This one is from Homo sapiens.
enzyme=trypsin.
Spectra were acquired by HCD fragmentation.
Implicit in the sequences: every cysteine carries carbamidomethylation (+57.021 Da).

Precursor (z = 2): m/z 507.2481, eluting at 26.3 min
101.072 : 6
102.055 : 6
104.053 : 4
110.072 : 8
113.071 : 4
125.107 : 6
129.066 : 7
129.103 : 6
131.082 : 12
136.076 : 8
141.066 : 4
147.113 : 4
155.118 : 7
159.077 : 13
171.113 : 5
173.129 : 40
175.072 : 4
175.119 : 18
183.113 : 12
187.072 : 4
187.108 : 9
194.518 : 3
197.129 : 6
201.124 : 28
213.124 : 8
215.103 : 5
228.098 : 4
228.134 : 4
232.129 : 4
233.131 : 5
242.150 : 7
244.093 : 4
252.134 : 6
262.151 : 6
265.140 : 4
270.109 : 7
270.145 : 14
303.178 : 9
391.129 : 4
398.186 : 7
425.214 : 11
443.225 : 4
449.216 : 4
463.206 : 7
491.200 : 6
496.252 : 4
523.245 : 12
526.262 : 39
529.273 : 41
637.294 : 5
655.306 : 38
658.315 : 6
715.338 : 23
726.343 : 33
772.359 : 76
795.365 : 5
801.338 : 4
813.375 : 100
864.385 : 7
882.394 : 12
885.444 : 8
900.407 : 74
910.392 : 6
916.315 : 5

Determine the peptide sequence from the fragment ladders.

The precursor's neutral mass is 1012.482 Da, given m/z 507.2481 and charge 2+.

y series | from C-terminus | start H2O + H+ (19.018):
y1 175.119: +156.101 = R
y2 262.151: +87.032 = S
y3 425.214: +163.063 = Y
y4 526.262: +101.048 = T
y5 655.306: +129.044 = E
y6 726.343: +71.037 = A
y7 813.375: +87.032 = S
y8 900.407: +87.032 = S
Last y -> MH+ (whole peptide): 113.08 = L/I

The match is the peptide LSSAETYSR. Its calculated mass is 1012.483 Da. Note that the steps do not separate L from I.

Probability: 99%
Identified fragments: {"immonium E": 102.055, "internal-SA-CO": 131.082, "immonium Y": 136.076, "internal-SA-H2O": 141.066, "internal-SA": 159.077, "a2": 173.129, "internal-SS": 175.072, "y1": 175.119, "b2-H2O": 183.113, "b2": 201.124, "y2": 262.151, "b3-H2O": 270.145, "y7-H2O^2": 398.186, "y3": 425.214, "y4": 526.262, "y5-H2O": 637.294, "y5": 655.306, "y6": 726.343, "y7-H2O": 795.365, "y7": 813.375, "y8-H2O": 882.394, "y8": 900.407}